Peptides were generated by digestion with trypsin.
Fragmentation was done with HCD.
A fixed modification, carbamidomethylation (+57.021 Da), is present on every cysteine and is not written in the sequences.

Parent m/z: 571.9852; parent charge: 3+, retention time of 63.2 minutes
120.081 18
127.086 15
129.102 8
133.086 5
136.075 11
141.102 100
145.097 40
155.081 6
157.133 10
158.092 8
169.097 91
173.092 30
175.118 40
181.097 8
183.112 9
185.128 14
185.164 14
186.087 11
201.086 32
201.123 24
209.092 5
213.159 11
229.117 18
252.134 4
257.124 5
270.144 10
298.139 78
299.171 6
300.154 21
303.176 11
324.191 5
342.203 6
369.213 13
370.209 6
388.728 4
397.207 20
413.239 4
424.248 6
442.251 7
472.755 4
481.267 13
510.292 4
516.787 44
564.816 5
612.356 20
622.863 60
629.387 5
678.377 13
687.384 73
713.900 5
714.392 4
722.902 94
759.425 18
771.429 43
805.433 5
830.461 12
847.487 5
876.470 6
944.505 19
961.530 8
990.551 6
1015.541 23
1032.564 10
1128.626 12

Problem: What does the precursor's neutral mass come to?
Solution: 1712.934 Da, obtained as 3 × (m/z − 1.00728).

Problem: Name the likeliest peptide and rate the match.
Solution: ATPAEVLANAFGLRQR
Match probability: 0.99

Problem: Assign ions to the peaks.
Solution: 120.081 imm F; 141.102 int(PA-CO); 145.097 a2; 155.081 b2-H2O; 157.133 int(LA-CO); 158.092 y1-NH3; 169.097 int(PA); 173.092 b2; 175.118 y1; 185.128 int(LA); 185.164 int(VL-CO); 186.087 int(AN); 201.086 int(AE); 201.123 int(EV-CO); 213.159 int(VL); 229.117 int(EV); 252.134 b3-H2O; 257.124 int(ANA); 270.144 b3; 298.139 int(PAE); 299.171 int(LAN); 300.154 int(AEV); 303.176 y2; 324.191 int(EVL-H2O); 342.203 int(EVL); 370.209 int(LANA); 388.728 y6++; 397.207 int(PAEV); 413.239 int(AEVL); 424.248 y7++; 442.251 y3-NH3; 472.755 y8-NH3++; 481.267 y8++; 510.292 int(PAEVL); 516.787 y9++; 564.816 y10-NH3++; 612.356 y5-NH3; 622.863 y11++; 629.387 y5; 678.377 y12-H2O++; 687.384 y12++; 713.900 y13-H2O++; 714.392 y13-NH3++; 722.902 y13++; 759.425 y6-NH3; 771.429 y14++; 830.461 y7-NH3; 847.487 y7; 944.505 y8-NH3; 961.530 y8; 1015.541 y9-NH3; 1032.564 y9; 1128.626 y10-NH3

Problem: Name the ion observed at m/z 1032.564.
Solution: m/z 1032.564 is due to y9, that is, the last 9 residues (ANAFGLRQR), charge 1+.